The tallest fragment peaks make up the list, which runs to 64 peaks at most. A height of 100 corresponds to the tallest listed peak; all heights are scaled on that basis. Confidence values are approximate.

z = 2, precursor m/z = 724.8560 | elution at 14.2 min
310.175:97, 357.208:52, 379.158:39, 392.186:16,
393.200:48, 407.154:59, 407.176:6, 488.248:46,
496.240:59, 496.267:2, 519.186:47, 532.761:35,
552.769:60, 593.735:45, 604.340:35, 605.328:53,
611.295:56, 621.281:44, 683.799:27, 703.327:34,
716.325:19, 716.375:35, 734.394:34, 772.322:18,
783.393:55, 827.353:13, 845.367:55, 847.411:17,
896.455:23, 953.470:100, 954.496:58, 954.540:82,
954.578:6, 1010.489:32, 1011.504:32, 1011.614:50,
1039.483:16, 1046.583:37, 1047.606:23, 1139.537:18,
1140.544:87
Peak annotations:
y5+: 604.340
y7+ +YE: 896.455
y8+ +G: 953.470
y9+ +G: 1010.489
y10+ +E: 1139.537
b3+ +[Gln->pyro-Glu]-QVV: 310.175
b5+ +EG: 496.240
b7+ +GY: 716.325
b8+ +E: 845.367
y4-NH3+: 488.248
y11-NH3++: 611.295
b8-H2O+: 827.353
int. EGGY: 407.154
Top candidate: [Gln->pyro-Glu]-QVVEGGYEVLNMK (near certain)
Modifications: cyclisation to pyroglutamate on the N-terminus; Chemical formula: C64H101N15O21S; Calculated monoisotopic mass: 1447.7017 Da; Measured neutral mass: 1447.697 Da

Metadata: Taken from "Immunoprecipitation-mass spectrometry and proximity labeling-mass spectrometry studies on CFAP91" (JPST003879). The origin of the sample is Mus musculus. Sample details: method: nanoLC-MS/MS, timsTOF Pro. The protease used was trypsin.